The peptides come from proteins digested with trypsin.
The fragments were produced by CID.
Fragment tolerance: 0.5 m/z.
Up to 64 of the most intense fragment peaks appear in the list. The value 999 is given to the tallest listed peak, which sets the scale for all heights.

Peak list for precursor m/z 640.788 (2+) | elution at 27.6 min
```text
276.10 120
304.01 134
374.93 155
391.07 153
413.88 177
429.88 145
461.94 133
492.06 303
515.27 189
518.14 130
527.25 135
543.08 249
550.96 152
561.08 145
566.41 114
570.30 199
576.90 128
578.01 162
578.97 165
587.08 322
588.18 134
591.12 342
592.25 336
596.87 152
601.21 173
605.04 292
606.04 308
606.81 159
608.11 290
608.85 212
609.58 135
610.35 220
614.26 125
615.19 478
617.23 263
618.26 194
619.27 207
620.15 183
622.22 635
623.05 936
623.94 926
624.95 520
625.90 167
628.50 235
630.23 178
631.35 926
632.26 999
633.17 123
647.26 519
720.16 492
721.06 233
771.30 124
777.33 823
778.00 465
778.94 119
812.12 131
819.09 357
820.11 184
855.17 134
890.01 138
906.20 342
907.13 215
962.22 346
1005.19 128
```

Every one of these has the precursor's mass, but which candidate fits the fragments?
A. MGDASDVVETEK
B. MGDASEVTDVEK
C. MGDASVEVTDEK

C, that is, MGDASVEVTDEK.

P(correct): 0.99
Peak assignments:
* 276.10 = y2
* 304.01 = b3
* 374.93 = b4
* 391.07 = y3
* 461.94 = b5
* 492.06 = y4
* 543.08 = b6-H2O
* 561.08 = b6
* 591.12 = y5
* 631.35 = p-H2O^2+
* 720.16 = y6
* 721.06 = y6 isotope
* 819.09 = y7
* 820.11 = y7 isotope
* 906.20 = y8
* 907.13 = y8 isotope
* 1005.19 = b10